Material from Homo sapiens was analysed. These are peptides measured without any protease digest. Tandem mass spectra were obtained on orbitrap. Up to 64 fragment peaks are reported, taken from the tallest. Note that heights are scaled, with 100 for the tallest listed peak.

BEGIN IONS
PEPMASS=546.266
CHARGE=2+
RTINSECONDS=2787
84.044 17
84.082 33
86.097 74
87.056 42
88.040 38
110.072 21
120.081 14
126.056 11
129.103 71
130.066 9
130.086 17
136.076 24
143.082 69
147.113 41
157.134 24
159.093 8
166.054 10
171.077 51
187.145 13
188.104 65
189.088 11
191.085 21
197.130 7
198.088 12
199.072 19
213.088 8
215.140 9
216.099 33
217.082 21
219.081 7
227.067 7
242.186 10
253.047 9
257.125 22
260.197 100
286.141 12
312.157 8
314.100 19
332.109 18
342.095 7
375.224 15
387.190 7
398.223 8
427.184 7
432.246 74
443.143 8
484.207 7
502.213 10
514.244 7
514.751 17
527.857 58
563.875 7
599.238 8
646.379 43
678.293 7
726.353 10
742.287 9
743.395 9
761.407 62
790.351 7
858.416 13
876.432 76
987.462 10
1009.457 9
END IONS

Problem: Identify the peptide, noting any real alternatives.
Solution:
- NTDDTIGDLK | 0.99

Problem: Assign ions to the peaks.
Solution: imm. K-NH3 at 84.082, imm. L/I at 86.097, a1+ at 87.056, imm. D at 88.040, y1-H2O+ at 129.103, y1-NH3+ at 130.086, y1+ at 147.113, int. TI-CO at 187.145, a2+ at 188.104, int. TD-CO at 189.088, int. TI-H2O at 197.130, b2-H2O+ at 198.088, b2-NH3+ at 199.072, int. TI at 215.140, b2+ at 216.099, int. TD at 217.082, y2-H2O+ at 242.186, y2+ at 260.197, int. IGD at 286.141, b3-NH3+ at 314.100, int. TDD at 332.109, y3+ at 375.224, int. DTIG at 387.190, y4+ at 432.246, y6+ at 646.379, y7-H2O+ at 743.395, y7+ at 761.407, y8-H2O+ at 858.416, y8+ at 876.432

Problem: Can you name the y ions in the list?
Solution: y1, y2, y3, y4, y6, y7 and y8.

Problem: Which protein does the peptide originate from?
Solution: Ubiquitin-like protein 5 (UBL5, Q9BZL1), residues 19 to 28.